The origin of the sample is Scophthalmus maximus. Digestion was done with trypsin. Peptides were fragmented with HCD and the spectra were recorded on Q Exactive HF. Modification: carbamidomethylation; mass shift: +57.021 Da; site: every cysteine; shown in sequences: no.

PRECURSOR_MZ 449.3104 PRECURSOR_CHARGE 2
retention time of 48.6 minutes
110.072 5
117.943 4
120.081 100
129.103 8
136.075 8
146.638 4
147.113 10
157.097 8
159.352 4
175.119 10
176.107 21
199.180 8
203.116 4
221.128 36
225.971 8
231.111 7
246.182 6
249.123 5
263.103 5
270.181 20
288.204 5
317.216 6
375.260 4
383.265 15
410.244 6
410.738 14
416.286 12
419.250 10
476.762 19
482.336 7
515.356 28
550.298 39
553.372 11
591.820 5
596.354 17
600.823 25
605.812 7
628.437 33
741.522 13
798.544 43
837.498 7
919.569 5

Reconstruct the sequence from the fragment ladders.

The precursor's neutral mass is 896.606 Da, given m/z 449.3104 and charge 2+.

y series from the C-terminal end, starting value H2O + H+ (19.018):
y1 147.113: +128.095 = K
y2 246.182: +99.069 = V
y3 317.216: +71.034 = A
y4 416.286: +99.070 = V
y5 515.356: +99.070 = V
y6 628.437: +113.081 = L/I
y7 741.522: +113.085 = L/I
y8 798.544: +57.022 = G
Gap from the last y ion to MH+: 99.07 = V

The b ions, taken from the N-terminus, build up from a proton (1.007):
b? 157.097: +156.090 = tentatively R, or G + V, order unknown
b? 270.181: +113.084 = L/I
b? 383.265: +113.084 = L/I
b? 482.336: +99.071 = V

Record: peptide VGLLVVAVK, matched; mass 896.606 Da, calculated. Note that the steps do not separate L from I.

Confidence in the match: firm
Peak identities: 129.103 a2; 147.113 y1; 157.097 b2; 246.182 y2; 270.181 b3; 317.216 y3; 383.265 b4; 416.286 y4; 482.336 b5; 515.356 y5; 628.437 y6; 741.522 y7; 798.544 y8